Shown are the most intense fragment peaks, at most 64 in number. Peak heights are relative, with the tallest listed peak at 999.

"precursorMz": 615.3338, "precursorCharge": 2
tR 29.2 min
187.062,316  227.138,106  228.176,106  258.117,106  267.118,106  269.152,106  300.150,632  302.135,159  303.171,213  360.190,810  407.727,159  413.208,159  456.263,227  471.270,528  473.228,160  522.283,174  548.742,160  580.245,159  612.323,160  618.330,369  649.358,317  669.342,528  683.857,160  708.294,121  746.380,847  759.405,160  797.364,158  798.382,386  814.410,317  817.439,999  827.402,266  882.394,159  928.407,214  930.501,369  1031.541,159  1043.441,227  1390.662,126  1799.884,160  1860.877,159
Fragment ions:
471.270  y4
618.330  y5
746.380  y6
817.439  y7
930.501  y8
522.283  y9^2
187.062  b2
300.150  b3
612.323  b6
759.405  b7
Match: DALLAQFPQAR - 99%
Modified residues: none
Theoretical neutral mass: 1228.6564 Da
Error: -2.7 ppm
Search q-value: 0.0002
Neutral mass: 1228.653 Da
Order not fixed by the main ion series: D1-A2, P8-R11

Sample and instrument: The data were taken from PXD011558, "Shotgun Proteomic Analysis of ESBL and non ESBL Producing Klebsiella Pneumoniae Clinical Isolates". Origin (species): Klebsiella pneumoniae subsp. pneumoniae KP5-1. Shotgun proteomics of clinical Klebsiella pneumoniae isolates, comparing isolates that produce extended-spectrum beta-lactamase (ESBL) with non-producers. Proteins were cut into peptides with trypsin. MS instrument: TripleTOF 5600.